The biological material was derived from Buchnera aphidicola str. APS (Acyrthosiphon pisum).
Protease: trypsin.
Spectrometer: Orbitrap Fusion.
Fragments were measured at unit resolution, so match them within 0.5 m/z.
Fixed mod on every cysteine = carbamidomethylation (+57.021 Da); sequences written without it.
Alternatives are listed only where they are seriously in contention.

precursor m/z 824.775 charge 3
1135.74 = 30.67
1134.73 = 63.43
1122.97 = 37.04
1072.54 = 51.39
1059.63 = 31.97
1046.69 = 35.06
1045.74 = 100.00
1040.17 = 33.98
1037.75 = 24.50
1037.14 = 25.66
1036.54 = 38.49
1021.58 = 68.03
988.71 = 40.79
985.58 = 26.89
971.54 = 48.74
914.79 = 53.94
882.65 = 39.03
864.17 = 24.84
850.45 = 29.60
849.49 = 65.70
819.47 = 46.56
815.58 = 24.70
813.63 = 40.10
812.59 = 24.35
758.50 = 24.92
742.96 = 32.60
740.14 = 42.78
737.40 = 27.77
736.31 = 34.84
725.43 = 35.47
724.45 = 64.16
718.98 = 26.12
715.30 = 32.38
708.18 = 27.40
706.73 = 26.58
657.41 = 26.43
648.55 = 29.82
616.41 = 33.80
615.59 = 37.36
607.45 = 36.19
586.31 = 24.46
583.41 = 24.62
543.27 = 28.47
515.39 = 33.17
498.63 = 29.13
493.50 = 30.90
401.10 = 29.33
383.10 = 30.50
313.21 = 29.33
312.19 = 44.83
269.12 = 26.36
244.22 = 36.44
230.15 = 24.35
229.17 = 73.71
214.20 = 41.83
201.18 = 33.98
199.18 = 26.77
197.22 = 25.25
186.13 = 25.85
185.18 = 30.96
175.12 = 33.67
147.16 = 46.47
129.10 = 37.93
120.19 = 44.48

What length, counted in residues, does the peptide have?
21 residues long.

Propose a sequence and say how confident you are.
NNTAMLTTFHEVNM[Oxidation]KPIILLR
Est. probability: 99%

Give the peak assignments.
120.19: Imm-F | 175.12: y1+ | 201.18: a2+ or y3++ | 229.17: b2+ | 401.10: b4+ or y3+ | 715.30: y18+++ | 724.45: y6+ | 725.43: y6+ 13C | 740.14: y12++ | 813.63: y13++ | 864.17: y14++ | 914.79: y15++ | 1036.54: y17++ or b18++ | 1072.54: y18++ | 1122.97: y19++